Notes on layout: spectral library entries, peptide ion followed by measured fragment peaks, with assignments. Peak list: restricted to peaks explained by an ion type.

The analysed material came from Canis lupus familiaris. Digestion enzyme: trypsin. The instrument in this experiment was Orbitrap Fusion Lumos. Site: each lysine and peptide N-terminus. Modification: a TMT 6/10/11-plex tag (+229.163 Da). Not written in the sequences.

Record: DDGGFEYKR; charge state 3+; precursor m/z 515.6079
120.08 269 imm F
136.08 151 imm Y
175.12 417 y1
230.17 999 cleaved tag
345.20 183 b1
348.22 184 y3^2+
460.22 291 b2
517.24 98 b3
574.27 581 b4
678.42 150 y3-NH3
693.34 243 a5
721.34 233 b5
807.46 119 y4-NH3
850.38 413 b6
1085.60 708 y7
1200.62 213 y8
ID confidence: 0.99

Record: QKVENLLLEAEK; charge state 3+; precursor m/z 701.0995
230.17 538 cleaved tag
376.28 465 y1
407.78 107 b3^2+
505.32 181 y2
576.36 479 y3
687.39 127 y4-H2O
695.42 92 precursor-NH3^3+
705.40 583 y4
763.48 137 b9^2+
818.48 554 y5
931.57 189 y6
943.60 294 b4
1057.64 978 b5
1142.73 620 a6
1158.69 102 y8
1170.72 999 b6
1283.81 492 b7
1396.89 170 b8
ID confidence: 0.99

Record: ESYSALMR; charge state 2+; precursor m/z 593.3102
104.05 52 imm M
112.09 42 imm R-NH3
136.08 40 imm Y
158.09 116 y1-NH3
175.12 661 y1
217.14 44 int. LM-CO
230.17 448 cleaved tag
245.13 34 int. LM
251.10 33 int. SY
289.13 208 y2-NH3
306.16 62 y2
331.22 138 a1
359.21 196 b1
402.22 55 y3-NH3
446.25 87 b2
490.28 51 y4
577.31 114 y5
581.31 60 a3
584.31 142 precursor-H2O^2+
609.31 183 b3
668.35 64 a4
678.33 129 b4-H2O
696.34 532 b4
739.38 185 a5
749.37 178 b5-H2O
767.38 999 b5
827.41 350 y7
852.47 90 a6
880.46 559 b6
1011.50 84 b7
ID confidence: 0.99

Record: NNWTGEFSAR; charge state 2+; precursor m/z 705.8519
102.05 65 imm E
112.09 53 imm R-NH3
120.08 199 imm F
158.09 241 y1-NH3
175.12 489 y1
187.07 83 int. GE
229.13 93 y2-NH3
230.17 999 cleaved tag
246.16 75 y2
316.16 62 y3-NH3
316.22 107 a1
344.21 387 b1
430.26 163 a2
458.26 227 b2
463.23 89 y4-NH3
480.26 389 y4
616.34 209 a3
644.33 231 b3
649.30 55 y6-NH3
666.32 145 y6
696.84 126 precursor-H2O^2+
697.34 403 precursor-NH3^2+
717.39 48 a4
745.38 212 b4
767.37 263 y7
802.40 232 b5
903.45 175 a6
931.44 571 b6
953.45 164 y8
1067.49 225 y9
1078.51 99 b7
1165.54 148 b8
ID confidence: 0.99